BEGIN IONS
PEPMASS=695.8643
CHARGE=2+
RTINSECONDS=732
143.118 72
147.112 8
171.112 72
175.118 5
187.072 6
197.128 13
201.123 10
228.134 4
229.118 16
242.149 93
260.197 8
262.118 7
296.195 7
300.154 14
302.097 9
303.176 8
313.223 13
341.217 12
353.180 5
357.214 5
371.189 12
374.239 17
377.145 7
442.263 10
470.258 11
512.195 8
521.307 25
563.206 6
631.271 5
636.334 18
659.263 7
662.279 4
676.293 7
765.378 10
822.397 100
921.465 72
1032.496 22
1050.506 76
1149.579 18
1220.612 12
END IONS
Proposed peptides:
1. GLAVEVGEDFNIK, confident, 99%
Molecular formula: C62H99N15O21; Calculated monoisotopic mass: 1389.7140 Da; Precursor error: +0.0 ppm; Matched intensity: 90%
Fragment assignments:
822.397 → y7
242.149 → b3
1050.506 → y9
171.112 → b2
921.465 → y8
143.118 → a2
521.307 → y4
1032.496 → y9-H2O
1149.579 → y10
636.334 → y5
374.239 → y3
229.118 → internal VE
300.154 → internal AVE
313.223 → a4
1220.612 → y11
341.217 → b4
470.258 → b5
765.378 → y6
201.123 → internal VE-CO
442.263 → a5
302.097 → internal GED
260.197 → y2
147.112 → y1
377.145 → internal DFN
262.118 → internal FN
187.072 → internal GE
357.214 → y3-NH3
228.134 → internal NI

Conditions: Sample conditions: material: cells. Protein digestion was performed with trypsin. Instrument of acquisition: Orbitrap Fusion Lumos.